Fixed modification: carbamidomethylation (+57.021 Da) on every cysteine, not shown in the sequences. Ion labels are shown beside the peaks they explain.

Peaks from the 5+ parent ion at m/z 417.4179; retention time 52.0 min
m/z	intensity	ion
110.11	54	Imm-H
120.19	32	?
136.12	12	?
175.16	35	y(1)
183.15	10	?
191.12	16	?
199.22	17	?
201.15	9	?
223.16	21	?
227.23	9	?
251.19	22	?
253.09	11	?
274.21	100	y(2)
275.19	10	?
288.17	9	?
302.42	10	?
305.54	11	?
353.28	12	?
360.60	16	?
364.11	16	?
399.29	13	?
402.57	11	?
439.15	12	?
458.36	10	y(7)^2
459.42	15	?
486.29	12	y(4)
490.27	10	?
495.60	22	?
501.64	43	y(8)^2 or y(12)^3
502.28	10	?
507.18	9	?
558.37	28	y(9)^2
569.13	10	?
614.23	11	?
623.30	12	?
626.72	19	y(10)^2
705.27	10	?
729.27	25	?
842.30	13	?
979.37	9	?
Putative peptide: SQDHLHIHISCIRPDVR, 99%
Modifications: only the fixed ones; Monoisotopic mass: 2082.0541 Da; Mass error: -0.5 ppm; Explained intensity: 41%; Bonds covered: 6 of 16; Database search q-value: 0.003; Residues whose order the peaks leave open: S1-I7, I9-S10, C11-R13, P14-D15

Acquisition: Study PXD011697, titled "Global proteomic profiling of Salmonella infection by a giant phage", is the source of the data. Species: Salmonella phage SPN3US. Recorded for this sample: material: cells; medium: M9CA medium with glucose. The peptides result from digestion with trypsin. Analysis was carried out on Orbitrap Fusion Lumos. MS2 resolution: low (0.5 m/z tolerance).